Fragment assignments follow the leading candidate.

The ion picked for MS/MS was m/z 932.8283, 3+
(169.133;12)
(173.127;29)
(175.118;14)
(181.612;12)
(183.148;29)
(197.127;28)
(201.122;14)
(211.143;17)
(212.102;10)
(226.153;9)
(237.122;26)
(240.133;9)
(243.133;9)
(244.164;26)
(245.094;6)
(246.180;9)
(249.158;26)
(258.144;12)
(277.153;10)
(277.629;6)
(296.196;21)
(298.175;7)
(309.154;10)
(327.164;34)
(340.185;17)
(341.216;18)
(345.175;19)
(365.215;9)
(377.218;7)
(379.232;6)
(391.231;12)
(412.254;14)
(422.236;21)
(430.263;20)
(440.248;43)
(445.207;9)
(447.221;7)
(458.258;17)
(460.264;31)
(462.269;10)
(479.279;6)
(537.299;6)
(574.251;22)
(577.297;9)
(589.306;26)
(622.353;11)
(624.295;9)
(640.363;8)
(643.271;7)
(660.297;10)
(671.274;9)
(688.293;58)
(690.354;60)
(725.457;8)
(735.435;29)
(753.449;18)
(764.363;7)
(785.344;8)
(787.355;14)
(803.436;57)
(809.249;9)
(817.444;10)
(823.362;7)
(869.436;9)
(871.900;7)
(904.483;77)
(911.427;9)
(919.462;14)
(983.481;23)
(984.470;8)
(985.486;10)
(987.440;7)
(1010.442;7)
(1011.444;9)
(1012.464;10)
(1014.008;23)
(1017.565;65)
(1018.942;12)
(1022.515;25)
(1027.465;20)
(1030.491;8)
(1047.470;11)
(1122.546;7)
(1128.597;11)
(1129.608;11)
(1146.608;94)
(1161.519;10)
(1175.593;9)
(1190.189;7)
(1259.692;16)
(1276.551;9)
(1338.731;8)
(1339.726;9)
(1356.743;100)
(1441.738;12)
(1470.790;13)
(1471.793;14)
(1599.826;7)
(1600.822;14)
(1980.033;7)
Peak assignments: PV-CO internal = 169.133, a2 = 173.127, y1 = 175.118, LP-CO internal = 183.148, PV internal = 197.127, b2 = 201.122, LP internal = 211.143, NP internal = 212.102, b3-H2O = 240.133, IE internal = 243.133, b3 = 258.144, PVV internal = 296.196, SLP internal = 298.175, b4-H2O = 327.164, PIE internal = 340.185, b4 = 345.175, a5 = 430.263, b5-H2O = 440.248, PLSM(ox) internal = 445.207, b5 = 458.258, y3 = 460.264, b6-H2O = 537.299, PLSM(ox)E internal = 574.251, y4 = 589.306, PLSM(ox)EN internal = 688.293, y5 = 690.354, b8-H2O = 735.435, b8 = 753.449, y6 = 803.436, y7 = 904.483, y17-NH3++ = 1014.008, y8 = 1017.565, y17++ = 1022.515, y9-H2O = 1128.597, y9-H2O isotope = 1129.608, y9 = 1146.608, y10 = 1259.692, y11-H2O = 1338.731, y11-NH3 = 1339.726, y11 = 1356.743, y12 = 1470.790, y12 isotope = 1471.793, y13 = 1599.826, y17-CH4SO = 1980.033
Best match: SLGSLPVVPLSM(ox)ENPIELTLTEWVR
Confidence: secure
Other contenders: none
PTMs: oxidation on M12; Formula: C126H206N30O39S; Error: -5.3 ppm

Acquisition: The peptides come from proteins digested with trypsin. Spectra from Orbitrap Fusion Lumos, fragmentation method HCD.